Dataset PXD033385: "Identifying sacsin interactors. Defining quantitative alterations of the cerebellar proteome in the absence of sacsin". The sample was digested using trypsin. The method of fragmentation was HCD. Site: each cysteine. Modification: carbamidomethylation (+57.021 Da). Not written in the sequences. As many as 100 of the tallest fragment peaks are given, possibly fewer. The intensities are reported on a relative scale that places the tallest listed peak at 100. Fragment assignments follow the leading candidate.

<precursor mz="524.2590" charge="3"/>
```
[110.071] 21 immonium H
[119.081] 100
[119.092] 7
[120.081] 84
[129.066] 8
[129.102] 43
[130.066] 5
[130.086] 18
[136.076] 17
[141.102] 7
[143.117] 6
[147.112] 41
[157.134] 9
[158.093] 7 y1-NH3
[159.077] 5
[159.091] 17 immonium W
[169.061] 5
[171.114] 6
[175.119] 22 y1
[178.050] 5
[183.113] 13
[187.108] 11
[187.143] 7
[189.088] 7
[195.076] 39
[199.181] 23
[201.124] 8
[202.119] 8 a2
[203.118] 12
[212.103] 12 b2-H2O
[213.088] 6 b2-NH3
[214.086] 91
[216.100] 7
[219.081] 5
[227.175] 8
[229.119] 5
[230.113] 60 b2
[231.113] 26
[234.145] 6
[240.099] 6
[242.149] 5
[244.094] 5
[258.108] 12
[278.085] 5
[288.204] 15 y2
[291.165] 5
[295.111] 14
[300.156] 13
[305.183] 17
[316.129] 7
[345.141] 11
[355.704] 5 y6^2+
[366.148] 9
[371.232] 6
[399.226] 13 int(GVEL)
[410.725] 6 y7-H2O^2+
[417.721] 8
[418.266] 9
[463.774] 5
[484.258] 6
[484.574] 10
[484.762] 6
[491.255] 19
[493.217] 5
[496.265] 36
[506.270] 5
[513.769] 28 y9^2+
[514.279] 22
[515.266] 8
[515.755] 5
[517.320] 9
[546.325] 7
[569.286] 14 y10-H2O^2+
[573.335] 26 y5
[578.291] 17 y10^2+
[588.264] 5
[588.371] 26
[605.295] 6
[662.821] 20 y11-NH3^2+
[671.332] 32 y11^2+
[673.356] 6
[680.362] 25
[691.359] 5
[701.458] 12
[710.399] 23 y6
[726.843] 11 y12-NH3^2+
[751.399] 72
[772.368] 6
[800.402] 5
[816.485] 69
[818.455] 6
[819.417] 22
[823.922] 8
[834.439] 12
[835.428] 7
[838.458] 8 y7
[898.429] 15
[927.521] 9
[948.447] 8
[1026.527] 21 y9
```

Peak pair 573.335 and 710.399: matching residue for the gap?
The spacing of 137.064 matches histidine (H), whose residue mass is 137.059.

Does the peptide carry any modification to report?
None to report.

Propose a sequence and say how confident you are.
TQWESTQHGVELR
Match confidence: 99%
Alternatives: -

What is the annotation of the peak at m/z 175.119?
Ion: y1. m/z: 175.119. Corresponds to the last residue (R), charge 1+.